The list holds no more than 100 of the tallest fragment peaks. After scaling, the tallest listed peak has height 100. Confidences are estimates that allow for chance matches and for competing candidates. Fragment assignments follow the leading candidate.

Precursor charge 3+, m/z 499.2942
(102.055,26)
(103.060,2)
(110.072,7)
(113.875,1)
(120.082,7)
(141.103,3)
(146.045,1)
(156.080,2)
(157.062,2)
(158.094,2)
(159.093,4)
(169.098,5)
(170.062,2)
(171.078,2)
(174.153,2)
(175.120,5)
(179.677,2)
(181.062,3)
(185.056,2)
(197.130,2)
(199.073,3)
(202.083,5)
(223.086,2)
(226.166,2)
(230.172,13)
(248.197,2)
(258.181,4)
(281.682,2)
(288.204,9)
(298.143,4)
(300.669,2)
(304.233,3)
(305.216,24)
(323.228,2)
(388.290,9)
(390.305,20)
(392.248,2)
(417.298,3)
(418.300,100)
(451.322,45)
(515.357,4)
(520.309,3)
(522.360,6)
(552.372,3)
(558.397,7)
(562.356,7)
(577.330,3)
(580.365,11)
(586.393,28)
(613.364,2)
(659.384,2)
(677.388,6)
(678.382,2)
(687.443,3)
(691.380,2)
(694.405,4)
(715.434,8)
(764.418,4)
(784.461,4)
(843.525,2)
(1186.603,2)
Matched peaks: 451.32 y1; 226.17 y1 2+; 580.37 y2; 694.41 y3; 418.30 b1; 515.36 b2; 586.39 b3; 715.43 b4; 562.36 y2-H2O; 281.68 y2-H2O 2+; 677.39 y3-NH3; 764.42 y4-NH3; 784.46 b5-H2O; 390.31 a1; 558.40 a3; 687.44 a4; 141.10 int PA-CO; 169.10 int PA; 202.08 int SN; 298.14 int PAE; 102.06 E immonium; 305.22 tag ion; 103.06 E immonium isotope
Proposed sequence: [TMTpro]-LPAESNEK[TMTpro]
Conf.: 0.99
Also possible: n/a
Mods: a TMTpro tag on the N-terminus and a TMTpro tag on K8 | Elemental formula: C53[13C]14H112N12[15N]4O21 | Monoisotopic mass: 1494.8539 Da | Error: +4.6 ppm | Bond coverage: 7 of 7 | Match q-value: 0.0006 | Protein: Oxysterol-binding protein 1 (Osbp, Q3B7Z2) | Species: Mus musculus | Residues whose order the peaks leave open: none

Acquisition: The sample originates from Mus musculus. Sample details: material: medial prefrontal cortex. The digesting enzyme was trypsin. Instrument for these spectra: Orbitrap Fusion Lumos.